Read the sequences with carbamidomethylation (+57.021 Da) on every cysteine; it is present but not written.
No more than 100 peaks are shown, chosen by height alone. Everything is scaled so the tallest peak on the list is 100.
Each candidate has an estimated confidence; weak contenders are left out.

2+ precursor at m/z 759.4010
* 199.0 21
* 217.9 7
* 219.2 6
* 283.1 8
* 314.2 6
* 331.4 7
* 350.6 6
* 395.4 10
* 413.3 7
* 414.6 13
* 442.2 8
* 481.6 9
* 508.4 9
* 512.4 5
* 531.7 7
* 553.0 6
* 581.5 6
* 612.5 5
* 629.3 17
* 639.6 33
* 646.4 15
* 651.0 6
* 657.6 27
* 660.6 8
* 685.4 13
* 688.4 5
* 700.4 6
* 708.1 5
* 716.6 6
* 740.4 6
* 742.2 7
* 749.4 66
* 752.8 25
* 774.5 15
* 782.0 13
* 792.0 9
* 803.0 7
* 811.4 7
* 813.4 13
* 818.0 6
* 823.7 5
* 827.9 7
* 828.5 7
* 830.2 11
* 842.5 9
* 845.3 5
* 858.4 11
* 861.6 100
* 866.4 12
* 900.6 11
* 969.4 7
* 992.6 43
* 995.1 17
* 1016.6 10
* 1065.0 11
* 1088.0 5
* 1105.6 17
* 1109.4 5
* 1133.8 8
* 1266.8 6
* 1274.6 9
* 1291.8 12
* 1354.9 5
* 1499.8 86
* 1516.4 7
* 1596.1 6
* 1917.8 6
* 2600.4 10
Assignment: LLGELMSNEEALAK, 0.99
Elemental formula: C65H112N16O23S
Calculated mass: 1516.7807 Da
Precursor mass error: +4.4 ppm
Matched intensity: 37%
Bonds covered: 7 of 13
From protein: Type IV secretion system protein, VipA-like (dnl_35290, A0A975B981)
Residues: 141-154
Marked peaks:
  861.6 y8
  992.6 y9
  639.6 b6-H2O
  657.6 b6
  1105.6 y10
  646.4 y12(2+)
  774.5 y7
  1291.8 y12
  858.4 b8
  395.4 b4-H2O
  508.4 b5-H2O
  1274.6 y12-NH3
  660.6 y6
  331.4 y3
  413.3 b4
  314.2 y3-NH3
  716.6 a7

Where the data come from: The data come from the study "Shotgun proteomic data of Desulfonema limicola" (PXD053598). Organism: Desulfonema limicola str. Jadebusen. Proteogenomic study of substrate-dependent catabolic and regulatory networks in the sulfate-reducing family Desulfobacteraceae. This dataset covers shotgun proteomes (soluble fraction) of Desulfonema limicola grown anaerobically with different organic substrates, here butyrate and a fatty acid mix, in biological replicates. Experimental condition: strain: Jadebusen; material: cells; extract: whole-cell urea/thiourea lysate, tryptic in-solution digest (shotgun). Digestion: trypsin. Spectrometer: Bruker Daltonics amaZon series. The fragment scans are low resolution (about ±0.5 m/z).